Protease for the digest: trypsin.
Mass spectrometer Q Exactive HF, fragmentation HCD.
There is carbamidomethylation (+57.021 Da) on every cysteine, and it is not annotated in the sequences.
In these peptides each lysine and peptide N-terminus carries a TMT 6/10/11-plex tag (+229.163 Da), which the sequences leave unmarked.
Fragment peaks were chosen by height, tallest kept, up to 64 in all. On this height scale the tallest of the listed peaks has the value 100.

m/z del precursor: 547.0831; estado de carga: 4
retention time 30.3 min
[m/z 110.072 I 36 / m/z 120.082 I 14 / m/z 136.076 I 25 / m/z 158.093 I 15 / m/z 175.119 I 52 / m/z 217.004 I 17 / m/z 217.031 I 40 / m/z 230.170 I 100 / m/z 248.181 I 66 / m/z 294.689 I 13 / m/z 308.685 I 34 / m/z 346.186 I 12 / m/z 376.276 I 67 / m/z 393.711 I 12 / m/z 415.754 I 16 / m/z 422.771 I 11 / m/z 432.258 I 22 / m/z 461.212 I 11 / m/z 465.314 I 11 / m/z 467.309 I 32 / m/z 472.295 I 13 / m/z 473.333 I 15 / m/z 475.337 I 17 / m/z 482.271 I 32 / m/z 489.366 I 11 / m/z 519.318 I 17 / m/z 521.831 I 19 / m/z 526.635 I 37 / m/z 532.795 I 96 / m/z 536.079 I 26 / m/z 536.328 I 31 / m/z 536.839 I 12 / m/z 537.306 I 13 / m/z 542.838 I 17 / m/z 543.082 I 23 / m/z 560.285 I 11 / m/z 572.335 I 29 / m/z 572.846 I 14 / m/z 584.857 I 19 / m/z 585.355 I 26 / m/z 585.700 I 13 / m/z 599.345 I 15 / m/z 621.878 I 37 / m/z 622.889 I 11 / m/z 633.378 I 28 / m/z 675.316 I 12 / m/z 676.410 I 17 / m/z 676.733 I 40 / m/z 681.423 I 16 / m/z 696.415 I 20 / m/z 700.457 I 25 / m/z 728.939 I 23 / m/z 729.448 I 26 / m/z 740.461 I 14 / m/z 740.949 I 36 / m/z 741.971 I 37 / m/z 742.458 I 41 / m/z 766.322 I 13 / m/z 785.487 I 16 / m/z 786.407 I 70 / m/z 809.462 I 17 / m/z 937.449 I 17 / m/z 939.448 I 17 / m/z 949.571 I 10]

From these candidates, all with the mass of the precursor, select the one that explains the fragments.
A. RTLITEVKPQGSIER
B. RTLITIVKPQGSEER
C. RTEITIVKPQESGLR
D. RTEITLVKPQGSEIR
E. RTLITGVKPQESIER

C, RTEITIVKPQESGLR. Matched fragment ions of the b and y series: 9 for A, 1 for B, 18 for C, 16 for D and 1 for E.

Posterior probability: 0.99
Explained peaks:
tag ion	230.170
y_7	786.407
y_1	175.119
y_9++	621.878
b_3++	308.685
b_8+++	467.309
y_8++	572.335
b_13+++	633.378
b_11+++	585.355
b_4	729.448
b_8++	700.457
y_11++	728.939
y_4	432.258
b_7++	521.831
y_12++	785.487
b_5++	415.754
y_1-NH3	158.093
b_3-NH3	599.345
b_9-NH3++	740.461
b_6++	472.295
y_7++	393.711
b_13++	949.571